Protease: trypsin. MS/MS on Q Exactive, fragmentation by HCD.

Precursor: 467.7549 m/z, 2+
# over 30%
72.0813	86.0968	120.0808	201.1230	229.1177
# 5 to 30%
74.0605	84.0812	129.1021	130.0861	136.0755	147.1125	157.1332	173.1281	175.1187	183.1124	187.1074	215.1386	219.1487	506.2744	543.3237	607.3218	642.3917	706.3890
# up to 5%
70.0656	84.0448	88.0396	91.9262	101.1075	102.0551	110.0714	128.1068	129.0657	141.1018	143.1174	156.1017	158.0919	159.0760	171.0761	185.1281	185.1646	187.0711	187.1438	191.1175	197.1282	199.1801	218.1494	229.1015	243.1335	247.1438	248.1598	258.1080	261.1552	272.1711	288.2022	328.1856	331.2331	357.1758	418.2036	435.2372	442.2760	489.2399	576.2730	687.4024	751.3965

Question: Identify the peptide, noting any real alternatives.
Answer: DLVTAM[Oxidation]LR
Assignment confidence: 99%

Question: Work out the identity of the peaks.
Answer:
y(1) 175.1187
y(2) 288.2022
y(3) 435.2372
y(4) 506.2744
y(5) 607.3218
y(6) 706.3890
b(2) 229.1177
b(3) 328.1856
y(1)-NH3 158.0919
y(4)-CH4SO 442.2760
y(5)-CH4SO 543.3237
y(6)-CH4SO 642.3917
a(1) 88.0396
a(2) 201.1230
imm. V 72.0813
imm. T 74.0605
imm. L/I 86.0968

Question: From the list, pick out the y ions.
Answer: y1, y2, y3, y4, y5 and y6.

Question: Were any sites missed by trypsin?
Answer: No, none.

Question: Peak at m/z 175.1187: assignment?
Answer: The m/z 175.1187 peak is y(1), meaning the last residue (R), charge 1+.